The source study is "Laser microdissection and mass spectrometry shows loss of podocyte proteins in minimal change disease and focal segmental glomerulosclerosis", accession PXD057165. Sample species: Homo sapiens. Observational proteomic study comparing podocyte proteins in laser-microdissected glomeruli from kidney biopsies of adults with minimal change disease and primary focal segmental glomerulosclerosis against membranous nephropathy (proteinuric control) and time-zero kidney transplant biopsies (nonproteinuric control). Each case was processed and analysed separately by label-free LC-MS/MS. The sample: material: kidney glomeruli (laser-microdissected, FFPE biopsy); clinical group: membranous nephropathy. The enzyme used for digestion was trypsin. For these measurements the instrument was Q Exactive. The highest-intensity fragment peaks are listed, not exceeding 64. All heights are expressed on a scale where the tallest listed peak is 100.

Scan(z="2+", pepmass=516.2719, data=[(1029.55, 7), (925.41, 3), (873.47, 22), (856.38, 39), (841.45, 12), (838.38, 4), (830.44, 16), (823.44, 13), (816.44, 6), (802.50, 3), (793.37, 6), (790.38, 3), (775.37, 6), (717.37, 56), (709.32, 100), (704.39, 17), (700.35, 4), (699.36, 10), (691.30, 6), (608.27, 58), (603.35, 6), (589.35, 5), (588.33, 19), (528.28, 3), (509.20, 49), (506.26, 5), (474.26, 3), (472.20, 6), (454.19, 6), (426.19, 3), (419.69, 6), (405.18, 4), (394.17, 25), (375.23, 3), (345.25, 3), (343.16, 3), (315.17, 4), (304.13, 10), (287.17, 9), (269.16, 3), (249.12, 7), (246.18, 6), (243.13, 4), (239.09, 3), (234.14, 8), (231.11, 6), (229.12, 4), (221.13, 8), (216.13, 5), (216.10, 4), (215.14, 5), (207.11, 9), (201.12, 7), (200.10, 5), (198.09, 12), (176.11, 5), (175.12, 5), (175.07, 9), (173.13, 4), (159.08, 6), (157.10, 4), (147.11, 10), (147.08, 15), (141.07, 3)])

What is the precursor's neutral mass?
Using (m/z − 1.00728) × 2, the mass is 1030.529 Da.

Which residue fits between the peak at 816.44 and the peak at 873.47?
Subtraction gives 57.03, which matches the residue mass of glycine (G) (57.02).

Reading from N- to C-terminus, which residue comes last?
Lysine, K.

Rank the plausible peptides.
ASGVEGADVVK
Estimated confidence: 99%

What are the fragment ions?
b2-H2O	141.07
y1	147.11
b2	159.08
b3-H2O	198.09
b3	216.10
y2	246.18
a4	287.17
b4	315.17
internal-GVEG	343.16
y3	345.25
b5-H2O	426.19
y6	588.33
y7-H2O	699.36
y7-NH3	700.35
y7	717.37
y8	816.44
y9	873.47

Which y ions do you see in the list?
y1, y2, y3, y6, y7, y8 and y9.

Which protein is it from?
Hexokinase-1 (HK1, P19367), residues 177 to 187.